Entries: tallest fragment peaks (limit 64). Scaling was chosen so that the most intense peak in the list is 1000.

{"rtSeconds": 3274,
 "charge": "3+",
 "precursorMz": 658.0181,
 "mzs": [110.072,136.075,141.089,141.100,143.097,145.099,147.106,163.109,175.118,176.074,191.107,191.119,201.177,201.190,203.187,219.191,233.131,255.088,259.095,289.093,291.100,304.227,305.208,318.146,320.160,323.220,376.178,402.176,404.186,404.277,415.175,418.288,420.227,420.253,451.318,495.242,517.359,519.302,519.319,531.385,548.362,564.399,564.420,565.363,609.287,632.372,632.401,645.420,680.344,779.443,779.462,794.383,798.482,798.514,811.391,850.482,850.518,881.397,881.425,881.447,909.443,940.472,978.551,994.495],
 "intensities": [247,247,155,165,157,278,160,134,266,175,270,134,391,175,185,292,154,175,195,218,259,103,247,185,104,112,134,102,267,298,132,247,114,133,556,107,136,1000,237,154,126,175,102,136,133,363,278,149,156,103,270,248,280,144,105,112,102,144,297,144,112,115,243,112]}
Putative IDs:
- [iTRAQ8plex]-VDIFAQLSNASEAFR, almost certain
Mods: an iTRAQ 8-plex tag on the N-terminus; Share of listed intensity explained: 26%; Backbone bonds with an ion: 11 of 14; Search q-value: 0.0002; Precursor neutral mass: 1971.032 Da; Residues the ladder does not order: S11-F14
Peak identities:
175.118 y1
404.277 b1
519.302 b2
609.287 y5
632.401 b3
680.344 y6
779.462 b4
794.383 y7
850.482 b5
881.425 y8
978.551 b6
994.495 y9

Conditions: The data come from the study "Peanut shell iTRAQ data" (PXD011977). Origin (species): Arachis hypogaea. Sample details: run type: fraction series; material: shell; extract: high-pH reversed-phase peptide fraction; itraq channels: mixed treatment conditions. Protease for the digest: trypsin. The measurements were made on TripleTOF 5600.